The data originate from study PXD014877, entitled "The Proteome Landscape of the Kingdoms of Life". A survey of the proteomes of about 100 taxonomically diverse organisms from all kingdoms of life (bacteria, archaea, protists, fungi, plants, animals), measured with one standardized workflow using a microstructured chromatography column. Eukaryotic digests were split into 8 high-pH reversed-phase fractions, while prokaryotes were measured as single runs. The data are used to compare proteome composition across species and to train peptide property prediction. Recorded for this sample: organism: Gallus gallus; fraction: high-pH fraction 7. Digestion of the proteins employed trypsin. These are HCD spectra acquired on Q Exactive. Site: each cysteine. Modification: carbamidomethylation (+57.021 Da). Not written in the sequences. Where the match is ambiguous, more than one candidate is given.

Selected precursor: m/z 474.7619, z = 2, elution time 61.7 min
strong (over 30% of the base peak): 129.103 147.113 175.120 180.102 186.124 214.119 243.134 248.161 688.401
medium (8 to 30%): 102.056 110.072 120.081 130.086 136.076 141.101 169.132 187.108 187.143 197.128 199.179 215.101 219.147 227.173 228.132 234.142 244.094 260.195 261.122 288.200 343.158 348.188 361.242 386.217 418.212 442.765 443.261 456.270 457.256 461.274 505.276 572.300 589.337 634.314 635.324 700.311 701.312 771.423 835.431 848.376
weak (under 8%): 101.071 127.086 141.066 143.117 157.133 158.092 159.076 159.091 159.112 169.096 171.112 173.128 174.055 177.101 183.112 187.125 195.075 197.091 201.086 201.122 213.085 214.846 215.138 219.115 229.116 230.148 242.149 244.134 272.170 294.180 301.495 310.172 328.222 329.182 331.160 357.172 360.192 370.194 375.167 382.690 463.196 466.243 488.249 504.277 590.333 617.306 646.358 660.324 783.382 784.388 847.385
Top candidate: LM(+15.99)VQINSK
Probability: 0.99
Chemical formula: C40H73N11O13S; Monoisotopic mass: 947.5110 Da; Mass error: -1.8 ppm; Intensity explained: 30%; Cleavages seen: 7 of 7; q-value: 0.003; Species: Gallus gallus; Measured neutral mass: 947.509 Da
Fragment assignments: [(147.113, "y1"), (234.142, "y2"), (348.188, "y3"), (461.274, "y4"), (589.337, "y5"), (688.401, "y6"), (835.431, "y7"), (261.122, "b2"), (360.192, "b3"), (488.249, "b4"), (129.103, "y1-H2O"), (130.086, "y1-NH3"), (331.160, "y3-NH3"), (443.261, "y4-H2O"), (572.300, "y5-NH3"), (197.128, "b2-CH4SO"), (784.388, "b7-H2O"), (442.765, "p-CH4SO++"), (466.243, "p-NH3++"), (375.167, "int M(+15.99)VQ"), (101.071, "Imm-Q")]